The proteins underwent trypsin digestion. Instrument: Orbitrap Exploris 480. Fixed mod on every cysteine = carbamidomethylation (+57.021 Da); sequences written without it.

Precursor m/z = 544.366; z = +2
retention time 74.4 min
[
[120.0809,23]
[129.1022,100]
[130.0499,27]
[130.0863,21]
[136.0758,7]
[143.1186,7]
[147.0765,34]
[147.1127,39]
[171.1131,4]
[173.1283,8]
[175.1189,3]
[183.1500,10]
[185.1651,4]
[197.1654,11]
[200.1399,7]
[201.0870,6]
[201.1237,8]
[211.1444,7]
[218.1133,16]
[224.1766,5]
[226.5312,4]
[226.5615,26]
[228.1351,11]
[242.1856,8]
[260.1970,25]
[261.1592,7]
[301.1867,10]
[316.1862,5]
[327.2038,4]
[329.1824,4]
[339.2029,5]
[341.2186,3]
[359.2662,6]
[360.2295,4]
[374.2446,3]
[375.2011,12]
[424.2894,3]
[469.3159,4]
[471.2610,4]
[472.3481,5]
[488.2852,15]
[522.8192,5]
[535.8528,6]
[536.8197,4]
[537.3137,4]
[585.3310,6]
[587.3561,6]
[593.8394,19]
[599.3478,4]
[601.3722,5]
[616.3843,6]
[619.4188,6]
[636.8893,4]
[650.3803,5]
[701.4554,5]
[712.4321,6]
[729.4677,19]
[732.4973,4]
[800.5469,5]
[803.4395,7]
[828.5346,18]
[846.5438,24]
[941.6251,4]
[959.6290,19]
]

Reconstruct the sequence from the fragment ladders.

A neutral mass of 1086.717 Da follows from the precursor at m/z 544.366 with charge 2+.

y-ion ladder, read starting at the C-terminus, from H2O plus a proton (19.018):
y1 147.1127: +128.0949 = K
y2 260.1970: +113.0843 = L/I
y3 359.2662: +99.0692 = V
y4 472.3481: +113.0819 = L/I
y5 619.4188: +147.0707 = F
y6 732.4973: +113.0785 = L/I
y7 846.5438: +114.0465 = N
y8 959.6290: +113.0852 = L/I
From the end of the y ladder to the whole peptide (MH+): 128.10 = K

b ladder, read from the N-terminal end, beginning with a proton (1.007):
b2 242.1856: +241.1783 = a gap, perhaps K + L/I
b4 469.3159: +227.1303 = a gap, perhaps A + R, or L/I + N, or Q + V
b5 616.3843: +147.0684 = F
b6 729.4677: +113.0834 = L/I
b7 828.5346: +99.0669 = V
b8 941.6251: +113.0905 = L/I
Difference between MH+ less water and the last b ion: 128.09 = K

The spectrum matches KLNLFLVLK, whose calculated mass is 1086.717 Da. Note that the steps do not separate L from I.

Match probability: 0.99
Ion assignments:
mz,ion
120.0809,F immonium
129.1022,y1-H2O
130.0863,y1-NH3
147.1127,y1
224.1766,b2-H2O
242.1856,b2
260.1970,y2
339.2029,b3-NH3
341.2186,internal LNL
359.2662,y3
360.2295,internal FLV
374.2446,internal LFL
375.2011,internal NLF
469.3159,b4
472.3481,y4
488.2852,internal LNLF
535.8528,p-NH3²⁺
599.3478,b5-NH3
616.3843,b5
619.4188,y5
712.4321,b6-NH3
729.4677,b6
732.4973,y6
828.5346,b7
846.5438,y7
941.6251,b8
959.6290,y8